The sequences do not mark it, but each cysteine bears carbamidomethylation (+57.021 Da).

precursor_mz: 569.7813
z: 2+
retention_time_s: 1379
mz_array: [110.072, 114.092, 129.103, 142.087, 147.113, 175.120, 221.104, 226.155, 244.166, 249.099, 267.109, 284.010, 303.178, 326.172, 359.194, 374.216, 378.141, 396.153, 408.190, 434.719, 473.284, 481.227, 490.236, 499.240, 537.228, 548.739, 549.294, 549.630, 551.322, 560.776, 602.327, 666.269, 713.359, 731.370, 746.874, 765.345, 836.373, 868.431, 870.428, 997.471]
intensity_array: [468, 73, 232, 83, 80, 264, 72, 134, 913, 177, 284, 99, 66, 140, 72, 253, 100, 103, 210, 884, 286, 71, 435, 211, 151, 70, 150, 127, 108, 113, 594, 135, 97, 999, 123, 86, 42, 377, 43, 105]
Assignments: 175.120 is y1, 303.178 is y2, 374.216 is y3, 473.284 is y4, 602.327 is y5, 731.370 is y6, 868.431 is y7, 434.719 is y7^2+, 997.471 is y8, 499.240 is y8^2+, 142.087 is b1, 408.190 is b3, 537.228 is b4, 666.269 is b5, 765.345 is b6, 836.373 is b7, 713.359 is y6-H2O, 490.236 is y8-H2O^2+, 114.092 is a1, 560.776 is prec-H2O^2+, 249.099 is int(EH-H2O), 267.109 is int(EH), 378.141 is int(EHE-H2O), 396.153 is int(EHE), 110.072 is immonium H
Hits:
1) (+42.01)-VEHEEVAQR, near certain
Modified residues: acetylation on the N-terminus
Formula: C47H75N15O18
Monoisotopic mass: 1137.5415 Da
Protein: Transmembrane and coiled-coil domain-containing protein 3 (TMCO3, Q6UWJ1)
Observed mass: 1137.548 Da

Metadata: Sample from Homo sapiens. Fragmentation method: HCD.